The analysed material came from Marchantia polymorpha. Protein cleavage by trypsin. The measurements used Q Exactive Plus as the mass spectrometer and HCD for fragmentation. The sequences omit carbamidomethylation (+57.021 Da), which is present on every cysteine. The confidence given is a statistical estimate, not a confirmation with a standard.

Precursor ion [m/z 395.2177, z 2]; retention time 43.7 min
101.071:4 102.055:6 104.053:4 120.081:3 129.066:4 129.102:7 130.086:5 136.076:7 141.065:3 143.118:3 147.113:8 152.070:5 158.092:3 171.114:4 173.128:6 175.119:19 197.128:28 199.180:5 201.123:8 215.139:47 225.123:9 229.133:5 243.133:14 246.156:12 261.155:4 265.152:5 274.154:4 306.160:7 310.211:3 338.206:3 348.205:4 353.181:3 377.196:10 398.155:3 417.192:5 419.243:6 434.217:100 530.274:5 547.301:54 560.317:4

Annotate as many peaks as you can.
{"175.119": "y1", "246.156": "y2", "377.196": "y3", "434.217": "y4", "547.301": "y5", "274.154": "y5 2+", "243.133": "b2", "158.092": "y1-NH3", "417.192": "y4-NH3", "530.274": "y5-NH3", "225.123": "b2-H2O", "338.206": "b3-H2O", "102.055": "a1", "215.139": "a2", "143.118": "int IG-CO", "171.114": "int IG", "104.053": "imm. M"}

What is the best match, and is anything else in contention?
ELIGMAR
Confidence: 0.99

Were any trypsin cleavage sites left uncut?
It has none.

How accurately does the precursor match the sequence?
The m/z calculates to 395.2180, so the error is -0.8 ppm.

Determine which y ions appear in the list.
y1, y2, y3, y4 and y5.

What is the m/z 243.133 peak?
The peak at m/z 243.133 is the ion b2, which here means the first 2 residues (EL), charge 1+.